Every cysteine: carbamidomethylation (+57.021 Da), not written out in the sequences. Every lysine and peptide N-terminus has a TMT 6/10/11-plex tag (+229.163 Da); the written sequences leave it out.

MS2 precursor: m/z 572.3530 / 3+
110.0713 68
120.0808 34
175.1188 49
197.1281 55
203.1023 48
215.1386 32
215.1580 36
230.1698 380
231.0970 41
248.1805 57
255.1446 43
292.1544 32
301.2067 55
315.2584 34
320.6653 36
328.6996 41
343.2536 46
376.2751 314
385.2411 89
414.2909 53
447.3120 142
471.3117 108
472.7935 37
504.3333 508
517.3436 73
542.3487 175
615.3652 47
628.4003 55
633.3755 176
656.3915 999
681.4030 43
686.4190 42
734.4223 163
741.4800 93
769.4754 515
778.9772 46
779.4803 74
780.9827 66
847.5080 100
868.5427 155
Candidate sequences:
#1 ALGANLVLTEGAK (prob. 0.99)
Molecular formula: C71[13C]8H137N17[15N]2O22
Monoisotopic mass: 1714.0395 Da
Precursor mass error: -1.3 ppm
Cleavages seen: 12 of 12
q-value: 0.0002
Observed mass: 1714.037 Da
Annotation:
ion	m/z
int LT-H2O	197.1281
int TE-CO	203.1023
int LT	215.1386
tag ion	230.1698
int TE	231.0970
b1	301.2067
y1	376.2751
b2	414.2909
y2	447.3120
b3	471.3117
y3	504.3333
b4	542.3487
y4-H2O	615.3652
a5	628.4003
y4	633.3755
b5	656.3915
y5	734.4223
a6	741.4800
b6	769.4754
y6	847.5080
b7	868.5427

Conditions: The digestion used trypsin.